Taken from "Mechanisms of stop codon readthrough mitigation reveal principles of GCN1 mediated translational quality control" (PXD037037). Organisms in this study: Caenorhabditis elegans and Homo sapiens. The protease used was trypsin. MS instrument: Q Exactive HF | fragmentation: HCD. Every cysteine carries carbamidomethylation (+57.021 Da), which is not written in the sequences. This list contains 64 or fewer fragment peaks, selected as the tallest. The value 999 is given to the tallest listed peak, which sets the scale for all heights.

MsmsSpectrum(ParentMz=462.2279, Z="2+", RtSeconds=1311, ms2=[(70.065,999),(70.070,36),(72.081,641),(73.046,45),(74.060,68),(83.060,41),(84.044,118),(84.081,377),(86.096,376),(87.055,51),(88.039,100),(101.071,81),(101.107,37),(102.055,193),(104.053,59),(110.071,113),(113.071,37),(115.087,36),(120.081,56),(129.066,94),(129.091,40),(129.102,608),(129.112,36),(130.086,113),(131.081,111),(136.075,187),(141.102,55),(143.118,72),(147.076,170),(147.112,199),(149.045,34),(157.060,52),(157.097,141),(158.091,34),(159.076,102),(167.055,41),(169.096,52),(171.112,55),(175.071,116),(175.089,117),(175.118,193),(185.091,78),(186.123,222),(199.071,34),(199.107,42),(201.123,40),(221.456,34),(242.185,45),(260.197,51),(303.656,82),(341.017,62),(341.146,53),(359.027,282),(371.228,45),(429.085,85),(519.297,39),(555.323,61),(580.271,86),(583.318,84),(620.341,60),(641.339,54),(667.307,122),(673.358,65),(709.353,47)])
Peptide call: SSETMQLK 99%
Formula: C37H66N10O15S; Precursor error: -1.9 ppm; Cleavages seen: 5 of 7; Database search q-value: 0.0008; Protein: Y+L amino acid transporter 2 (SLC7A6, Q92536); Organism: Homo sapiens; Order not fixed by the main ion series: M5-Q6
Peak assignments:
* 147.112 = y1
* 260.197 = y2
* 519.297 = y4
* 620.341 = y5
* 175.071 = b2
* 129.102 = y1-18
* 130.086 = y1-17
* 242.185 = y2-18
* 371.228 = y3-17
* 157.060 = b2-18
* 147.076 = a2
* 74.060 = imm T
* 84.044 = imm E-18
* 84.081 = imm K-17
* 86.096 = imm L/I
* 101.071 = imm Q
* 101.107 = imm K
* 102.055 = imm E
* 104.053 = imm M